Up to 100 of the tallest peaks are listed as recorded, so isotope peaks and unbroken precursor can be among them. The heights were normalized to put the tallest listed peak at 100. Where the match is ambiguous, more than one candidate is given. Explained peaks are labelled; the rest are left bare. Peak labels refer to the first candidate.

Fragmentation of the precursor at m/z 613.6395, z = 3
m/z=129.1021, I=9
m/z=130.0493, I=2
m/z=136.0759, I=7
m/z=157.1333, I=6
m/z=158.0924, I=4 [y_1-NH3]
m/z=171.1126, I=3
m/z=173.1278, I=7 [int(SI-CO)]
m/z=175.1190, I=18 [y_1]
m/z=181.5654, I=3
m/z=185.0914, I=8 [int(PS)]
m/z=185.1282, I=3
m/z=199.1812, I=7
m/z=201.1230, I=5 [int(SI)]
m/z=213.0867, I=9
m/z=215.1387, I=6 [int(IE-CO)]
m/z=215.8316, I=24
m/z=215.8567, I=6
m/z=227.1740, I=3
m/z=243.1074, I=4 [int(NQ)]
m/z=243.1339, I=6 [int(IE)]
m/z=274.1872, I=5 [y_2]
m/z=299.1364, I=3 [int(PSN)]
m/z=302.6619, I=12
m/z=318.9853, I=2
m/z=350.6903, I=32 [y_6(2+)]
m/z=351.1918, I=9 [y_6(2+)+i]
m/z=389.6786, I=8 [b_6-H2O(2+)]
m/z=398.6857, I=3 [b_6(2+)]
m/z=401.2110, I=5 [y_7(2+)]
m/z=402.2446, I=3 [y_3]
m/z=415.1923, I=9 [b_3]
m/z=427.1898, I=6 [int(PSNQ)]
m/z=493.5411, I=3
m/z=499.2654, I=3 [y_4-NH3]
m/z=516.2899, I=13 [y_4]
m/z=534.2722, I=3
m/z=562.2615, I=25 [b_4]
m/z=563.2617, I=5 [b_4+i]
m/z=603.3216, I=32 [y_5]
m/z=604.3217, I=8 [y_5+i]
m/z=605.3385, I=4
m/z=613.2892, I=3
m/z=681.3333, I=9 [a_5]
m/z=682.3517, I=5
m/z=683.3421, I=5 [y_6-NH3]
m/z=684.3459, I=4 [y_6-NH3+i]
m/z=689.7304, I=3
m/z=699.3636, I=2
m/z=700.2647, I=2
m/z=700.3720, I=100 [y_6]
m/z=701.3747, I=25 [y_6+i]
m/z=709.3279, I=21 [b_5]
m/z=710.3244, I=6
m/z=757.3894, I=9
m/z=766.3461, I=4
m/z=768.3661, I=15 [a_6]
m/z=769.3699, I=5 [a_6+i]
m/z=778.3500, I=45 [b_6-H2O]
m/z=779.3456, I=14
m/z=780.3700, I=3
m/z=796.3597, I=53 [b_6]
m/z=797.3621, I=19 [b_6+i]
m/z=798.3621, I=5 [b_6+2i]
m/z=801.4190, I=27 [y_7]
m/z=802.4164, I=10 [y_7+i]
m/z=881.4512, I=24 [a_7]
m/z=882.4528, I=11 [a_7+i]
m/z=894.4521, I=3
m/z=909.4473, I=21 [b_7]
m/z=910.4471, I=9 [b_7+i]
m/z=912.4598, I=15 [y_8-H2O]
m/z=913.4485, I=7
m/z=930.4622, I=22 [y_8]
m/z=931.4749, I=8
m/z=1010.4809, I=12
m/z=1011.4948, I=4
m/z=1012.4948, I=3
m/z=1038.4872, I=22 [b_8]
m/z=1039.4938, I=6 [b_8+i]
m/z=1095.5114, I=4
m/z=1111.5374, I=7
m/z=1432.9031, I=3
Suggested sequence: REEFFSIETPSNQVR
Confidence: confident
Chemical formula: C80H123N23O27
Theoretical neutral mass: 1837.8959 Da
Explained intensity: 77%
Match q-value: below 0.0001
Measured neutral mass: 1837.897 Da

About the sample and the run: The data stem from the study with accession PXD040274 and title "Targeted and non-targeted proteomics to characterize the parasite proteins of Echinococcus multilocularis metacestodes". Source organism: Echinococcus multilocularis. Sample details: material: metacestode vesicle tissue; method: nanoLC C18, Q Exactive, data-dependent label-free. The peptides result from digestion with trypsin. Fragmentation used: HCD.